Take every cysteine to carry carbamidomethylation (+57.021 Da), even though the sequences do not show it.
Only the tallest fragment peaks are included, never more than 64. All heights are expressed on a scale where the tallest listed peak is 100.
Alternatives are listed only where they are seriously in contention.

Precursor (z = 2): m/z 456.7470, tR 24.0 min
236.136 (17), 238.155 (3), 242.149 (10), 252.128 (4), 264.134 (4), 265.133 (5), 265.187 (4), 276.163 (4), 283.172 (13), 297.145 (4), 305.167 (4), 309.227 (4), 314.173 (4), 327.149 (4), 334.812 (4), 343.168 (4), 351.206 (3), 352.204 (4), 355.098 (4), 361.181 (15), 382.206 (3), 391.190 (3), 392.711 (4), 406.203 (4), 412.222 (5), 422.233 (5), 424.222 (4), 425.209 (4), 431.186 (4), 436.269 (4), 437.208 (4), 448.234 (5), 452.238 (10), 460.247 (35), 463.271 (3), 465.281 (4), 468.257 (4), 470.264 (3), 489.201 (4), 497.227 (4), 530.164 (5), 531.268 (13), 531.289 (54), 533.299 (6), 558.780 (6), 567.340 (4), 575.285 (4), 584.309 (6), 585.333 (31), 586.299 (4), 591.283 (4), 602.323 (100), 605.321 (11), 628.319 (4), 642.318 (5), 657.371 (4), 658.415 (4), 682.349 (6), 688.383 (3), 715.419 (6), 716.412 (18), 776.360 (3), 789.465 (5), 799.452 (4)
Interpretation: GS(-18.01)ALAAVEGR
Chance of being right: 85%
Alternative assignments: another sequence or form, probability 15%
Modifications: dehydration on S2; Monoisotopic mass: 911.4825 Da; Mass error: -3.3 ppm; Explained intensity: 43%; Cleavages seen: 4 of 9; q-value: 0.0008; Protein: Elongation factor Tu (tufA, Q99QM0); Order not fixed by the main ion series: G1-L4, E8-R10
Peak labels: 361.181 (y3) | 460.247 (y4) | 531.289 (y5) | 602.323 (y6) | 382.206 (b5) | 343.168 (y3-H2O) | 584.309 (y6-H2O) | 448.234 (prec-NH3(2+)) | 242.149 (internal-AAV)

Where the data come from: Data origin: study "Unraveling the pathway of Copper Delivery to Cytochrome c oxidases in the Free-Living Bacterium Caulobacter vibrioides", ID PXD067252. Sample source (organism): Caulobacter vibrioides NA1000. Recorded for this sample: strain: NA1000; material: whole cells. The digestion used trypsin. Acquisition was done on timsTOF Pro.